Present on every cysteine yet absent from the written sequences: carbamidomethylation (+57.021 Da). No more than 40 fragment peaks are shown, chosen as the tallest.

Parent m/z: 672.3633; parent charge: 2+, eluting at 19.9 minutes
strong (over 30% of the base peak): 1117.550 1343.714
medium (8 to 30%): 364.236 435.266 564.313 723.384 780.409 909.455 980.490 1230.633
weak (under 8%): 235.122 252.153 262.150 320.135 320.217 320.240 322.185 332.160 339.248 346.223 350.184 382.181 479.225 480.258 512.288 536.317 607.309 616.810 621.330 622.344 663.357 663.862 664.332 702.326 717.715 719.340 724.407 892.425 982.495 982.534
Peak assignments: 262.150 [y2], 512.288 [y4], 723.384 [y6], 780.409 [y7], 909.455 [y8], 980.490 [y9], 1117.550 [y10], 1230.633 [y11], 364.236 [b3], 435.266 [b4], 564.313 [b5], 621.330 [b6], 382.181 [y3-NH3], 892.425 [y8-NH3], 607.309 [y11-NH3²⁺], 346.223 [b3-H2O], 536.317 [a5], 663.357 [precursor-H2O²⁺], 1343.714 [precursor], 322.185 [internal LHA], 663.862 [precursor-H2O²⁺ M+1]
Call: LLHAEGPNLHSR
Match confidence: 99%
Precursor error: +1.1 ppm
Intensity explained: 86%
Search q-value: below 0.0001
From protein: AMP nucleosidase (amn, A0A0H3C461)
Residues: 462-473
Taxon: Caulobacter vibrioides
Stretches of unproven order: P7-N8, L9-H10, S11-R12

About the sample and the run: The material is from Caulobacter vibrioides NA1000. Washed cell pellets lysed by pressure disruption with 0.01% SDS; FASP with DTT/iodoacetamide and overnight trypsin digestion; nanoElute C18 25 cm nano-LC coupled to timsTOF Pro, DDA-PASEF, Mascot search. Sample conditions: strain: NA1000; material: whole cells. Proteolysis was carried out with trypsin. Which instrument? timsTOF Pro.